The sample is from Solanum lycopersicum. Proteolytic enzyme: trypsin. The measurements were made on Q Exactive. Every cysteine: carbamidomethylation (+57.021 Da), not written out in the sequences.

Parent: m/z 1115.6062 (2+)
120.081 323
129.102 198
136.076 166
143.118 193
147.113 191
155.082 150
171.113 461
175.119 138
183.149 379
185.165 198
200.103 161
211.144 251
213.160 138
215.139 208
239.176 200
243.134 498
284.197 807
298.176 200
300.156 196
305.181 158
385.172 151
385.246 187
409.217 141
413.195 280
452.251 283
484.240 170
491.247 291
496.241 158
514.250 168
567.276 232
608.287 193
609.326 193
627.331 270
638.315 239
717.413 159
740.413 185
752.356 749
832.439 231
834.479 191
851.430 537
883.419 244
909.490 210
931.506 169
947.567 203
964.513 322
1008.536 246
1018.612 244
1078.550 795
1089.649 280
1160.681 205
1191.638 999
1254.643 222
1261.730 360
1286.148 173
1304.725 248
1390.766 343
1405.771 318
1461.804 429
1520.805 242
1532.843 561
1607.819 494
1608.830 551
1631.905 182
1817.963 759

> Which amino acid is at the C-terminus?
Lysine, i.e. K.

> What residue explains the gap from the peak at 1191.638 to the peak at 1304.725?
It works out to 113.087, which fits leucine or isoleucine (L/I) (residue mass 113.084).

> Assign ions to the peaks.
120.081 [imm(F)], 129.102 [y1-H2O], 143.118 [a2], 147.113 [y1], 171.113 [b2], 183.149 [internal PI-CO], 185.165 [internal LV-CO], 211.144 [internal PI], 213.160 [internal LV], 215.139 [internal TI], 243.134 [internal IE], 284.197 [b3], 298.176 [internal PIS], 305.181 [y3], 452.251 [y4], 514.250 [internal PISDT], 567.276 [y5], 627.331 [internal PISDTI], 638.315 [y6], 752.356 [y7], 851.430 [y8], 909.490 [y17 2+], 964.513 [y9], 1078.550 [y10], 1191.638 [y11], 1304.725 [y12], 1405.771 [y13], 1461.804 [b14-NH3], 1520.805 [y14], 1607.819 [y15], 1608.830 [y15 13C], 1817.963 [y17]

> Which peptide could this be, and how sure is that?
GIIEPISDTIINLVNADFSAK - high

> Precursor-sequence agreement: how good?
Expected m/z 1115.6019; deviation +3.8 ppm.